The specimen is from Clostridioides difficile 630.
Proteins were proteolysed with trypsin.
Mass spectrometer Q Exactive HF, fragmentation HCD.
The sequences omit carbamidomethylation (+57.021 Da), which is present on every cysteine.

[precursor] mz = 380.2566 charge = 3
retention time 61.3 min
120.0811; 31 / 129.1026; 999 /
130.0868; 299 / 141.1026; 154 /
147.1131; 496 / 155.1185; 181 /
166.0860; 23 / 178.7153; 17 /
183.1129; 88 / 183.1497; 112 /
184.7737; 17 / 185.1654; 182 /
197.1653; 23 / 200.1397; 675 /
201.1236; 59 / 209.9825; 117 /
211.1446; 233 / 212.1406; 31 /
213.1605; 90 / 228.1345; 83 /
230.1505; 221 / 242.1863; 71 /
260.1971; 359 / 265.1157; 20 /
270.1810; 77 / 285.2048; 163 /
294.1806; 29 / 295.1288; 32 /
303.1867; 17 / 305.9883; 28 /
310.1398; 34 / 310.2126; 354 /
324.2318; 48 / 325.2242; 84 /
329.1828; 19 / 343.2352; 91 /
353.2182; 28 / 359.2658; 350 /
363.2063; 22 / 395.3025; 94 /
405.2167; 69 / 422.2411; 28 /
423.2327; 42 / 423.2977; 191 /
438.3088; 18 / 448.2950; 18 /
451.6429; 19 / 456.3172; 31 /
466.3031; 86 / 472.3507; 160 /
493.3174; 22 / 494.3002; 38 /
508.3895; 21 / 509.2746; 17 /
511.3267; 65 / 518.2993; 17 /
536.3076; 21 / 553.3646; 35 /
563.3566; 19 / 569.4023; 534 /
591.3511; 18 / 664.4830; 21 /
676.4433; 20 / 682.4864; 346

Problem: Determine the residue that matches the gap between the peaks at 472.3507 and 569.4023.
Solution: Observed difference: 97.0516. Matching residue: proline (P). Residue mass: 97.0528.

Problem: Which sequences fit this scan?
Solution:
1) NITKLPLVIK (confident, 99%)

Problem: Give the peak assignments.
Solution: 129.10 is y1-H2O, 200.14 is a2, 569.40 is y5, 147.11 is y1, 260.20 is y2, 310.21 is int PLV, 359.27 is y3, 682.49 is y6, 130.09 is y1-NH3, 211.14 is int LP, 230.15 is int TK, 423.30 is int LPLV, 185.17 is int LV-CO, 285.20 is y5 2+, 472.35 is y4, 183.15 is int LP-CO, 343.24 is int ITK, 213.16 is int LV, 325.22 is int ITK-H2O, 228.13 is b2, 242.19 is y2-H2O, 456.32 is y8 2+, 212.14 is int TK-H2O, 329.18 is b3

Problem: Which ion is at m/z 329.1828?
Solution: What appears at m/z 329.1828 is b3, namely the first 3 residues (NIT), charge 1+.

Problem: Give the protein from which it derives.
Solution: Dihydroorotate dehydrogenase B (NAD(+)), catalytic subunit (pyrD, Q18CS6), residues 155 to 164.